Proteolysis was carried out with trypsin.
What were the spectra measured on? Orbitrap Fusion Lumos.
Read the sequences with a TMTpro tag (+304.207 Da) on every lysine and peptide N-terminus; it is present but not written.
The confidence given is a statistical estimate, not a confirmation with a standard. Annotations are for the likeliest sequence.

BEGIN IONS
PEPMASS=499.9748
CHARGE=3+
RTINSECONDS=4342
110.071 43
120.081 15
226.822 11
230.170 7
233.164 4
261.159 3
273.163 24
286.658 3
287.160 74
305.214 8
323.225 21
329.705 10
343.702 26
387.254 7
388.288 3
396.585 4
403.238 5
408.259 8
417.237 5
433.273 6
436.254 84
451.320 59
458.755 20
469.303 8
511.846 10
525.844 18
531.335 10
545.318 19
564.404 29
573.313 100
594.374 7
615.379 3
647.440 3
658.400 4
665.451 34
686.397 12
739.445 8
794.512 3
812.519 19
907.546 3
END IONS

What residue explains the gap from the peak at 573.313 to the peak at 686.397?
Spacing 113.084 -> leucine or isoleucine (L/I), residue mass 113.084.

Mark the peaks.
451.320 = y1 +K; 564.404 = y2 +I; 665.451 = y3 +T; 812.519 = y4 +F; 436.254 = b1 +M; 573.313 = b2 +H; 287.160 = b2^2; 686.397 = b3 +L; 343.702 = b3^2; 417.237 = b4^2 +F; 647.440 = y3-H2O; 794.512 = y4-H2O; 458.755 = b5-H2O^2; 408.259 = a1; 545.318 = a2; 658.400 = a3; 233.164 = internal LF-CO; 261.159 = internal LF; 110.071 = Imm-H; 120.081 = Imm-F; 305.214 = intact tag

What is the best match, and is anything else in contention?
MHLFTIK [0.99]

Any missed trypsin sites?
None present.

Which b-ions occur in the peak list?
b1, b2, b3 and b4.

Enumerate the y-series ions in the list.
y1, y2, y3 and y4.

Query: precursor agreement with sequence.
Theory gives m/z 499.9751; the error is then -0.6 ppm.